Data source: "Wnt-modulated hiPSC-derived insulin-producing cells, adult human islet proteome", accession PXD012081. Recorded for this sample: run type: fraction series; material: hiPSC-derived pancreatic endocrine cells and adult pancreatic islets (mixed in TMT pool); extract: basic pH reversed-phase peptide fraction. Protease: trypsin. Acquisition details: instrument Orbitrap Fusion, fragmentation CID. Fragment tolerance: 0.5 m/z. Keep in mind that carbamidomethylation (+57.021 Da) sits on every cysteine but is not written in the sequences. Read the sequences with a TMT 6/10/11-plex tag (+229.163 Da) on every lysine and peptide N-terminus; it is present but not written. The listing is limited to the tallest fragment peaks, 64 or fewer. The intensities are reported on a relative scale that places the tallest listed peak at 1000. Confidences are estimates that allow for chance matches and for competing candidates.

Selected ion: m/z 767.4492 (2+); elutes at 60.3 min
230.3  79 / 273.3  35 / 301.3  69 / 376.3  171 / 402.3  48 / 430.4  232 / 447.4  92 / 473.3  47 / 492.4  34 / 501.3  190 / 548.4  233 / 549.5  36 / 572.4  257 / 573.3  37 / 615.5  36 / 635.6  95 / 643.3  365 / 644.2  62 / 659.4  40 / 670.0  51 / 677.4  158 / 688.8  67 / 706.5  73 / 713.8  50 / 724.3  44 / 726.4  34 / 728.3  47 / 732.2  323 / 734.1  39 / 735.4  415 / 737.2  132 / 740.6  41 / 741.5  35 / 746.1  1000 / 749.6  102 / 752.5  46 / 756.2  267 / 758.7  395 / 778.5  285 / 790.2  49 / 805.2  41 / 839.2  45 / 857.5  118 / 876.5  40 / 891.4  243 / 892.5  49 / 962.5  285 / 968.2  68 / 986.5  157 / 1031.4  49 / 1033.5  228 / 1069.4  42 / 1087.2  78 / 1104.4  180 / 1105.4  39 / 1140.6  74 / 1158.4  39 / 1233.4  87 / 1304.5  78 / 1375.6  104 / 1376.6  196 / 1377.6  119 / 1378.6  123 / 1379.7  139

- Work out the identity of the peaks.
  273.3: a1 | 301.3: b1 | 376.3: y1 | 402.3: a2 | 430.4: b2 or y2-NH3 | 447.4: y2 | 473.3: a3 | 501.3: b3 | 548.4: y3 | 549.5: y3 isotope | 572.4: b4 | 573.3: b4 isotope | 615.5: a5 | 643.3: b5 | 644.2: b5 isotope | 659.4: y4-H2O | 677.4: y4 | 756.2: b6 | 758.7: prec-H2O^2+ | 778.5: y5 | 857.5: b7 | 891.4: y6 | 892.5: y6 isotope | 962.5: y7 | 986.5: b8 | 1033.5: y8 | 1069.4: b9-H2O | 1104.4: y9 | 1105.4: y9 isotope | 1140.6: b10-H2O | 1233.4: y10

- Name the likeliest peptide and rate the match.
  AEAAALTETAK - 99%

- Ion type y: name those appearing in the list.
  y1, y2, y3, y4, y5, y6, y7, y8, y9 and y10.

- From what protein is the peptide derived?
  ATP-binding cassette sub-family C member 4 (ABCC4, O15439), residues 1279 to 1289.

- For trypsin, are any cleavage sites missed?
  No.